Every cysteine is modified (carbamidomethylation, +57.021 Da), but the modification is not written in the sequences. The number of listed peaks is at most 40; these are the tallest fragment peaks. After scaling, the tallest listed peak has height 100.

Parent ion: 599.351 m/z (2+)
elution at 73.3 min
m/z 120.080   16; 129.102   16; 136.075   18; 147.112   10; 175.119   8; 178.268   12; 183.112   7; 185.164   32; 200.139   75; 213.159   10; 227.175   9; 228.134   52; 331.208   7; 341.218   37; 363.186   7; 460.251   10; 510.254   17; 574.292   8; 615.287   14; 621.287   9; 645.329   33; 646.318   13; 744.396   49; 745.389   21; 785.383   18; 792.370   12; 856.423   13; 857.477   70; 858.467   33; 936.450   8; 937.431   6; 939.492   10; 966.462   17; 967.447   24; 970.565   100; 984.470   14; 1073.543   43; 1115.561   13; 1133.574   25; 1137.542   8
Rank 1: NIILVANEVGR (high, 99%)
PTMs: none | Chemical formula: C52H92N16O16 | Matched intensity: 51% | Backbone bonds with an ion: 8 of 10 | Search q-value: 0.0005 | Protein match: ATP synthase subunit gamma (g.14673, A0A1B6G801) | Protein positions: 160-170 | Neutral mass: 1196.687 Da | Stretches of unproven order: N1-I2, V9-G10
Peak assignments: 175.119 y1 | 200.139 a2 | 227.175 int(II) | 228.134 b2 | 331.208 y3 | 341.218 b3 | 460.251 y4 | 574.292 y5 | 645.329 y6 | 744.396 y7 | 857.477 y8 | 970.565 y9
Apparently also in the isolation window: LVQAFQFTDK [z=2] - 147.112 y1 | 213.159 b2 | 363.186 y3 | 510.254 y4 | 785.383 y6 | 856.423 y7 | 984.470 y8

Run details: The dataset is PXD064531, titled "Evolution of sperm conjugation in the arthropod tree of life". Conditions of this sample: organism: Lepyronia quadrangularis; material: spermatostyles (pooled from several males); extract: SDS-PAGE gel slice, in-gel tryptic digest; fraction: gel slice 4. Proteins were cut into peptides with trypsin. What were the spectra measured on? Orbitrap Fusion Lumos.